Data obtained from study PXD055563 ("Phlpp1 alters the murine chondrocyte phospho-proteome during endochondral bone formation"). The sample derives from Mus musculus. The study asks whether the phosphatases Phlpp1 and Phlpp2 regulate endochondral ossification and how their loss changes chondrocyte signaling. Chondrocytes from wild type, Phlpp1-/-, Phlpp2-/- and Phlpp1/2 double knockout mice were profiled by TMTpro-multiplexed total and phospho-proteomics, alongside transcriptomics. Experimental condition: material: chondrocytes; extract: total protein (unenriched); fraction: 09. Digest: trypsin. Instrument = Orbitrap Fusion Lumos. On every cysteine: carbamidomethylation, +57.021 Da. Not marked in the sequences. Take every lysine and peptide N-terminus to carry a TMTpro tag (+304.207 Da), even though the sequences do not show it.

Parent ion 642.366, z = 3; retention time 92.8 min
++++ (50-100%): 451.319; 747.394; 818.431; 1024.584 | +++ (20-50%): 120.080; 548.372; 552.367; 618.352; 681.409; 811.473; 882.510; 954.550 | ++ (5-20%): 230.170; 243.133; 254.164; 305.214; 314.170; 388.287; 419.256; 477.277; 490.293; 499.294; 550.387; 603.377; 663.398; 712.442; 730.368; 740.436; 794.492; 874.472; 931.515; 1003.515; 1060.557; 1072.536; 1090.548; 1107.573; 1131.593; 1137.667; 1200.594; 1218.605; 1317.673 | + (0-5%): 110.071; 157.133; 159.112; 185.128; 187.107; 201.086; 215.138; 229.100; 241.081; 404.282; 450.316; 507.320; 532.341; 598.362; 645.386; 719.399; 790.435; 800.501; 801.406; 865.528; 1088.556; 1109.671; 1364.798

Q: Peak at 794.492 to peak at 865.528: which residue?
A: Here the gap is 71.036, a match for alanine (A) with its residue mass of 71.037.

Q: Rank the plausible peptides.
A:
  NAQEALEAIETK (high, 99%)

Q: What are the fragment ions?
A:
ion	m/z
y1	451.319
y2	552.367
y3	681.409
y4	794.492
y5	865.528
b1	419.256
b2	490.293
b3	618.352
b4	747.394
b5	818.431
b6	931.515
b7	1060.557
b8	1131.593
y3-H2O	663.398
b4-NH3	730.368
b5-NH3	801.406
a4	719.399
a5	790.435
int AL-CO	157.133
int AL	185.128
int EA	201.086
int LE-CO	215.138
int LE	243.133
int EAL	314.170
intact tag	305.214
Likely co-fragmented peptide: VQAHAAAALINFTEDCPK [z=4] - b2 532.341, y2 548.372, b3 603.377, b4 740.436, b5 811.473, b6 882.510, b8 1024.584, b9 1137.667, y7 1200.594, b11 1364.798